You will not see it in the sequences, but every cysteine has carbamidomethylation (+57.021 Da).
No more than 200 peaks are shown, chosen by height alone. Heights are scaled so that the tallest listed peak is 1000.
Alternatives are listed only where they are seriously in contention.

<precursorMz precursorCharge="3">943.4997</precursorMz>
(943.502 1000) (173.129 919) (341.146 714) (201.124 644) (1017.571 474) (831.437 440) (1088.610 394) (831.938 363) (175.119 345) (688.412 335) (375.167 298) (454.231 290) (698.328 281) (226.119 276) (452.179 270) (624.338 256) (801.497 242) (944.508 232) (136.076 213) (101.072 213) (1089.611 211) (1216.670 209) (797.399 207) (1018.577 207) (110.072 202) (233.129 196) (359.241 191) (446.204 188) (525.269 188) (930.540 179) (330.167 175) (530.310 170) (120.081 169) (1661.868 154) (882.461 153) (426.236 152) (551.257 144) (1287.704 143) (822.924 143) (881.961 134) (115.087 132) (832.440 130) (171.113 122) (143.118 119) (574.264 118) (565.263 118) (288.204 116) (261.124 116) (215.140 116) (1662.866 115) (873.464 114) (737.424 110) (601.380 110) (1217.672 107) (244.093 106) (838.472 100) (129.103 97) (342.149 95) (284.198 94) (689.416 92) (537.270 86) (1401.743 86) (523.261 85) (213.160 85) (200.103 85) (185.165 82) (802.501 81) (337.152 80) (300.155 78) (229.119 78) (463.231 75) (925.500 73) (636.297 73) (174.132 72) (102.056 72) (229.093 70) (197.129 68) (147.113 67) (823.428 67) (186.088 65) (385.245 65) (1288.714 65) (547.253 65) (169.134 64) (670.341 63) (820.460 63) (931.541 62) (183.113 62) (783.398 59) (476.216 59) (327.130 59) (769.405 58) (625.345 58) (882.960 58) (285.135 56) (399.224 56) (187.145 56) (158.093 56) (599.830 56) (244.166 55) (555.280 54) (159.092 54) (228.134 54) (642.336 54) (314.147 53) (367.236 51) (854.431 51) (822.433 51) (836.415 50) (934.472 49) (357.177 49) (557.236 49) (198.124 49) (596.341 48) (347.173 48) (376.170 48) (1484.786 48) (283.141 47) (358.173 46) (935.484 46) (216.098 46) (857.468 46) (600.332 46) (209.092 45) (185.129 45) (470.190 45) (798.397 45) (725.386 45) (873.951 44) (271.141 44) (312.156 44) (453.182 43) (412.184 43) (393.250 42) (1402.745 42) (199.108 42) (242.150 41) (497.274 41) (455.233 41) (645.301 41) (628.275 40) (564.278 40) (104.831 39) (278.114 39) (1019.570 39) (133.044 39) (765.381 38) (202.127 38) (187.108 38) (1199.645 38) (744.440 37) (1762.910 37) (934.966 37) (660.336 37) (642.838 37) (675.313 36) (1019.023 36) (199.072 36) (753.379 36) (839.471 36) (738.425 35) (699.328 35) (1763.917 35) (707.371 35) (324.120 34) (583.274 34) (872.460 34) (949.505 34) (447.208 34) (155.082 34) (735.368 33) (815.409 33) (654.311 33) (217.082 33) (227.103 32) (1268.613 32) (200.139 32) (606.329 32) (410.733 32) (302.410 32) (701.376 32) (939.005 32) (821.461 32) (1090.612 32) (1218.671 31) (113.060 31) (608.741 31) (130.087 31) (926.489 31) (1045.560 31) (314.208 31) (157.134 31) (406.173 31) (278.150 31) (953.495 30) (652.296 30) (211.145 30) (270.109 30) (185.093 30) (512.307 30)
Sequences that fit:
1) TVEPQDIAVLTPYNAQASEISK(+114.04)ALR, probability 99%
Modifications: a diglycine remnant of ubiquitin on K22 | Formula: C123H202N34O42 | Calculated monoisotopic mass: 2827.4716 Da | Precursor mass error: +2.0 ppm | Backbone bonds with an ion: 20 of 24 | Organism: Homo sapiens
Identified fragments:
101.07 imm. Q
102.06 imm. E
136.08 imm. Y
143.12 int AV-CO
157.13 int IA-CO
158.09 y1-NH3
171.11 int AV
173.13 a2
174.13 a2 13C
175.12 y1
183.11 b2-H2O
185.13 int IA
185.17 int VL-CO
186.09 int NA
187.15 int LT-CO
197.13 int LT-H2O
198.12 int PQ-CO
199.07 int SE-H2O
199.11 int TP
200.10 int AQ
201.12 b2
202.13 b2 13C
209.09 int EP-H2O
213.16 int VL
215.14 int LT
216.10 int QD-CO
217.08 int SE
226.12 int PQ
227.10 int EP
229.12 int VE
233.13 int PY-CO
244.09 int QD
261.12 int PY
271.14 int AQA
278.11 int YN
284.20 int IAV
288.20 y2
300.16 int DIA
312.16 b3-H2O
314.15 int NAQ
314.21 int VLT
330.17 b3
341.15 int PQD
342.15 int PQD 13C
357.18 int QDI
358.17 int AQAS
359.24 y3
375.17 int PYN
376.17 int PYN 13C
385.25 int AVLT
399.22 int DIAV
446.20 int PYNA
447.21 int PYNA 13C
454.23 int VEPQ
455.23 int VEPQ 13C
470.19 int EPQD
476.22 int TPYN
525.27 int PQDIA
537.27 b5-H2O
555.28 b5
574.26 int PYNAQ
599.83 y10-H2O²⁺
600.33 y10-H2O²⁺ 13C
601.38 y4
624.34 int PQDIAV
625.35 int PQDIAV 13C
645.30 int PYNAQA
652.30 b6-H2O
688.41 y5
689.42 y5 13C
701.38 y12²⁺
765.38 b7-H2O
783.40 b7
801.50 y6
802.50 y6 13C
822.43 y14-H2O²⁺
822.92 y14-NH3²⁺
823.43 y14-NH3²⁺ 13C
831.44 y14²⁺
831.94 y14²⁺ 13C
832.44 y14²⁺ 13C2
836.42 b8-H2O
854.43 b8
881.96 y15²⁺
882.46 y15²⁺ 13C
882.96 y15²⁺ 13C2
925.50 a9
930.54 y7
931.54 y7 13C
943.50 parent³⁺
953.50 b9
1017.57 y8
1018.58 y8 13C
1088.61 y9
1089.61 y9 13C
1090.61 y9 13C2
1199.65 y10-NH3
1216.67 y10
1217.67 y10 13C
1218.67 y10 13C2
1287.70 y11
1288.71 y11 13C
1401.74 y12
1402.75 y12 13C
1661.87 y14
1662.87 y14 13C
1762.91 y15
1763.92 y15 13C

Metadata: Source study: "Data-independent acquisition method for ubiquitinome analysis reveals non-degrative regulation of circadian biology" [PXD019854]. Taxonomy: Homo sapiens. Proteolysis was carried out with trypsin. MS instrument: Q Exactive | fragmentation: HCD.